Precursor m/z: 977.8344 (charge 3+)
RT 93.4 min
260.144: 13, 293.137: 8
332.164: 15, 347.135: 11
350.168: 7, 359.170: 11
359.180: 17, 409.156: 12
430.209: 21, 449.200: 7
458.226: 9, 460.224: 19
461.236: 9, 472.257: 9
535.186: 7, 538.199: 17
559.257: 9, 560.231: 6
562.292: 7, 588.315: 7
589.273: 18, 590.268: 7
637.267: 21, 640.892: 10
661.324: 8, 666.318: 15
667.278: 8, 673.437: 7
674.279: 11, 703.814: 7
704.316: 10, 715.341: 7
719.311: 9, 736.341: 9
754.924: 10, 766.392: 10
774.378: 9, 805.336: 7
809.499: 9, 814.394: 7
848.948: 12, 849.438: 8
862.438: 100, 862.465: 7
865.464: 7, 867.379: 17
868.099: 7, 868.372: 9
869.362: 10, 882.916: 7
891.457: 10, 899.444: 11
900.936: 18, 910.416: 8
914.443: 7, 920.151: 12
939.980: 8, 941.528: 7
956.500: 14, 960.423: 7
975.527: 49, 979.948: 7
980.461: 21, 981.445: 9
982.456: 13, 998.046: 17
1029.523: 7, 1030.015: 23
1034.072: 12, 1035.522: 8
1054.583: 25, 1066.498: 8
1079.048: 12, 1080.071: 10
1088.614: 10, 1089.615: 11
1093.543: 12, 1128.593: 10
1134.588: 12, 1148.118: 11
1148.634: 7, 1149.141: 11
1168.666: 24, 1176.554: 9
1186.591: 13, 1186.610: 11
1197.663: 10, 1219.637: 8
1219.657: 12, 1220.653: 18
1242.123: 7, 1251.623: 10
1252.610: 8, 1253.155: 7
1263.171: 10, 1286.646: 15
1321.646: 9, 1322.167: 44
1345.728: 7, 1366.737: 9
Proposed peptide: C[+71.0371]AYEVTQAN[+0.9840]GKWEVLIGSTHILTPTK
Reliability: tentative
Close rivals: none
Matched peaks: 409.156 [b3]; 538.199 [b4]; 637.267 [b5]; 640.892 [y12^2+]; 703.814 [b12-17^2+]; 704.316 [b12-17^2+ isotope]; 754.924 [y14^2+]; 809.499 [y7]; 882.916 [b15^2+]; 998.046 [y18^2+]; 1054.583 [y10]; 1148.118 [y21^2+]; 1197.663 [y22^2+]; 1253.155 [y23-18^2+]

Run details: Organism: Homo sapiens. The sample: material: cerebral cortex; clinical group: Alzheimer disease; extract: sarkosyl-insoluble fraction. The proteins had been digested by trypsin. Note that the instrument was timsTOF Pro.